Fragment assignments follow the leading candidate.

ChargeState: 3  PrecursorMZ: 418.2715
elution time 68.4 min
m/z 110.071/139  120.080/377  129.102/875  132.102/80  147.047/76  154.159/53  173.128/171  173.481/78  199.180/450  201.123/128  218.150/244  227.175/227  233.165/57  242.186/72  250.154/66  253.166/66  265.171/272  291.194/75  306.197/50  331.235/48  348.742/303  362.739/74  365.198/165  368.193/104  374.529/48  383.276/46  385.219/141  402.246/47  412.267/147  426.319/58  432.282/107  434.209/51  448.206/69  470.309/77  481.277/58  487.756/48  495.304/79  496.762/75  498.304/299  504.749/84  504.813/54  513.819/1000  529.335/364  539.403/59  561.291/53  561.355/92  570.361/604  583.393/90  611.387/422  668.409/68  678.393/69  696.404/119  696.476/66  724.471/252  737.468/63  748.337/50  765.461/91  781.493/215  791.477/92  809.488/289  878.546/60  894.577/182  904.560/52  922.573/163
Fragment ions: 199.180 a2, 201.123 y2-NH3, 218.150 y2, 227.175 b2, 242.186 internal-LK, 265.171 y5 2+, 306.197 b5 2+, 331.235 y3, 362.739 b6 2+, 383.276 internal-LLR, 385.219 internal-LRD, 412.267 p-H2O 3+, 432.282 y4, 498.304 internal-LLRD, 504.813 y9-H2O 2+, 513.819 y9 2+, 529.335 y5, 561.355 y10-H2O 2+, 570.361 y10 2+, 583.393 a5, 611.387 b5, 696.476 a6, 724.471 b6, 894.577 a8, 904.560 b8-H2O, 922.573 b8
Likeliest peptide: ILLRDLPTLKA [99%]
Formula: C58H105N15O15
Theoretical neutral mass: 1251.7915 Da
Mass error: +1.0 ppm
Explained intensity: 55%
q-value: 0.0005
Source protein: Membrane protein FAM174B (FAM174B, Q3ZCQ3)
Organism: Homo sapiens
Neutral mass: 1251.793 Da
Stretches of unproven order: L3-D5, K10-A11

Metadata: organism=Homo sapiens. Protease treatment was omitted before the peptides were measured. Recorded with HCD fragmentation (instrument: Orbitrap Fusion).